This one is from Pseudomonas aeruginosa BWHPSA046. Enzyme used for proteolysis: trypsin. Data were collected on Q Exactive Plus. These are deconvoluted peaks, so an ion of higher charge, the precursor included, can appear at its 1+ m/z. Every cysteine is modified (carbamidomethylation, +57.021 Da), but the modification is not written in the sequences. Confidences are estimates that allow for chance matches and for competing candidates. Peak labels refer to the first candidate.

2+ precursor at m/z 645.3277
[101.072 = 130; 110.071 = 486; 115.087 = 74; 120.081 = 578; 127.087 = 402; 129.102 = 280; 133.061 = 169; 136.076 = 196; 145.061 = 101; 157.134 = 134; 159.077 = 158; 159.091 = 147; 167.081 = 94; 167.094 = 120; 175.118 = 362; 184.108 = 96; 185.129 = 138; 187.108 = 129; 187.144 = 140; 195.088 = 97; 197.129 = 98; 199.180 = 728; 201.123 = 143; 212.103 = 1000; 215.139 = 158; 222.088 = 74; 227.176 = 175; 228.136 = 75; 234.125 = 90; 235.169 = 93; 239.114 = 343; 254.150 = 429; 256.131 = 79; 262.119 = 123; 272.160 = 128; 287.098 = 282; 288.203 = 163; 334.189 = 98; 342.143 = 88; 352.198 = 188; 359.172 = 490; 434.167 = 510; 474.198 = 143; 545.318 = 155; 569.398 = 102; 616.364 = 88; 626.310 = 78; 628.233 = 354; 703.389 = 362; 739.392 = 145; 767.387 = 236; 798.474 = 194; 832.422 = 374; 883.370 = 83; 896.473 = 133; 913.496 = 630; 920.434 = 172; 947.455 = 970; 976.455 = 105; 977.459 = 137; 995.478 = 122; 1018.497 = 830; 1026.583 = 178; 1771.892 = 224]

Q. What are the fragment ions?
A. y1 +R 175.118, y2 +L 288.203, y4 +AW 545.318, y5 +A 616.364, y6 +S 703.389, y6²⁺ 352.198, y7 +E 832.422, y8 +D 947.455, y9 +A 1018.497, b2 +AS 159.077, b3 +L 272.160, b3-H2O 254.150, imm W 159.091

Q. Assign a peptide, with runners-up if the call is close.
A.
* ASLADESAAWLR, very high